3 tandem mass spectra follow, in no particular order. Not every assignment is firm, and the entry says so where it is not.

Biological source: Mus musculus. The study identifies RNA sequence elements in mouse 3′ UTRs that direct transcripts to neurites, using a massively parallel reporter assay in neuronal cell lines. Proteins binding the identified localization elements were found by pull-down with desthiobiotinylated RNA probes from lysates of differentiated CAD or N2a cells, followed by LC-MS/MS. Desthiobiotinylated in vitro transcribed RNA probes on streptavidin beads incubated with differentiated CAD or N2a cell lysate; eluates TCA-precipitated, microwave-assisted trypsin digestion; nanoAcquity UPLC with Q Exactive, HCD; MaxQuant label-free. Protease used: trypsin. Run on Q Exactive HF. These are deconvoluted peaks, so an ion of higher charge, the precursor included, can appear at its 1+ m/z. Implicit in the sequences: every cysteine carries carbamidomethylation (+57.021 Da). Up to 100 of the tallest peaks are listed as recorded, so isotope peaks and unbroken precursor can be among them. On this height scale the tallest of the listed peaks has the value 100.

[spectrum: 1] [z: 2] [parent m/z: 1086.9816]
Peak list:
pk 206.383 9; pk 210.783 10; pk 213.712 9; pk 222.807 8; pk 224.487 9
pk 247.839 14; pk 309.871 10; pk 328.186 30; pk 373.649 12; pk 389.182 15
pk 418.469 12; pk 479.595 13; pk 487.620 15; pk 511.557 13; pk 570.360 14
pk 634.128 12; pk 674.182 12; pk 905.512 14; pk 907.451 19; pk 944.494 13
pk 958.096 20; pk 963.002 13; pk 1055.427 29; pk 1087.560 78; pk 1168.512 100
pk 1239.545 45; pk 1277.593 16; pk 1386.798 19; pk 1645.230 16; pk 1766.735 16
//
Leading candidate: VIDFDENTALDDTEEGSFR
Reliability: 60%
Other candidates: none of these (40%)
Ions assigned: 328.186 -> b3, 1055.427 -> y9, 1168.512 -> y10, 1239.545 -> y11

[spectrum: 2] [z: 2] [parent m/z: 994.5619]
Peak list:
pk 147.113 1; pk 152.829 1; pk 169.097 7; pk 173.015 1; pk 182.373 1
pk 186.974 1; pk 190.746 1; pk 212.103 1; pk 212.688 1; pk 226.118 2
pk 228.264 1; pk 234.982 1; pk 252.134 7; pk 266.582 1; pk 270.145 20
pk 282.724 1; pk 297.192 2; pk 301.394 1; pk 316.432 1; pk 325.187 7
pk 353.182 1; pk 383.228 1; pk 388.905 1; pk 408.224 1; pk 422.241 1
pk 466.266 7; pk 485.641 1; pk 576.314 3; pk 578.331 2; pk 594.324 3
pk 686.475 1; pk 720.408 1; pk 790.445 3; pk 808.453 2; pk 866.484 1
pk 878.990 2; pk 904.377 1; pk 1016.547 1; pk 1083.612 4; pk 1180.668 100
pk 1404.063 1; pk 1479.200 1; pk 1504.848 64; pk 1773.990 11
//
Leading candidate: LPPKPQFFQRKTMELK
Reliability: 60%
Other candidates: none of these (40%)
Ions assigned: 147.113 -> y1, 226.118 -> int. PQ, 790.445 -> b7-H2O, 1016.547 -> y8-NH3, 1083.612 -> b9, 1180.668 -> y9

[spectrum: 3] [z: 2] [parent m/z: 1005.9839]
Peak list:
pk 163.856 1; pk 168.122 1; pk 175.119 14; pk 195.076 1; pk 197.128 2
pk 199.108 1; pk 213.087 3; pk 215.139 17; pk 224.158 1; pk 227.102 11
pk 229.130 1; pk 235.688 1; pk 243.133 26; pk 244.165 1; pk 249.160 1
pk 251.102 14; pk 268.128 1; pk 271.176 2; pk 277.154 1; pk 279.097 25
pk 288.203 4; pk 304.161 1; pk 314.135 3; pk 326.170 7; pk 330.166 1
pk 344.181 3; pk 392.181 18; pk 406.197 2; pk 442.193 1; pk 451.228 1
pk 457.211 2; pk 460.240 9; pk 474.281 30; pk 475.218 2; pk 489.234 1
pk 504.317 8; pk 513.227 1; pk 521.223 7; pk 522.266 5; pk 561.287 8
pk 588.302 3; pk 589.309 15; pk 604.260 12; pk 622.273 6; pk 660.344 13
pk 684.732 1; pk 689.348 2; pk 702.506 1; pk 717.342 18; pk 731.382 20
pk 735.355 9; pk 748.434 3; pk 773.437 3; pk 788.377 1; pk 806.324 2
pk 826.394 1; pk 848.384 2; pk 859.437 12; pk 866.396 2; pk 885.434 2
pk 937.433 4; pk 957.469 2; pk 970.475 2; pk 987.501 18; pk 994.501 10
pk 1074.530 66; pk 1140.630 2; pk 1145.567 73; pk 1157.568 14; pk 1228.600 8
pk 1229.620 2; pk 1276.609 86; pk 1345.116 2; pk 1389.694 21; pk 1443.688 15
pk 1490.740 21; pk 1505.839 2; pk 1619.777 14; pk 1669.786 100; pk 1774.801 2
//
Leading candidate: DYLETLMASQQAADWIR
Reliability: 99%
Chemical formula: C88H135N23O29S
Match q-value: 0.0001
Species: Mus musculus
Ions assigned: 175.119 -> y1, 197.128 -> int. TL-H2O, 215.139 -> int. TL, 243.133 -> int. LE, 249.160 -> int. YL-CO, 251.102 -> a2, 271.176 -> y2-NH3, 277.154 -> int. YL, 279.097 -> b2, 288.203 -> y2, 326.170 -> int. LET-H2O, 344.181 -> int. LET, 392.181 -> b3, 406.197 -> int. YLE, 474.281 -> y3, 475.218 -> int. ETLM, 521.223 -> b4, 589.309 -> y4, 604.260 -> b5-H2O, 622.273 -> b5, 660.344 -> y5, 717.342 -> b6-H2O, 731.382 -> y6, 735.355 -> b6, 848.384 -> b7-H2O, 859.437 -> y7, 866.396 -> b7, 937.433 -> b8, 970.475 -> y8-NH3, 987.501 -> y8, 1074.530 -> y9, 1145.567 -> y10, 1276.609 -> y11, 1389.694 -> y12, 1490.740 -> y13, 1619.777 -> y14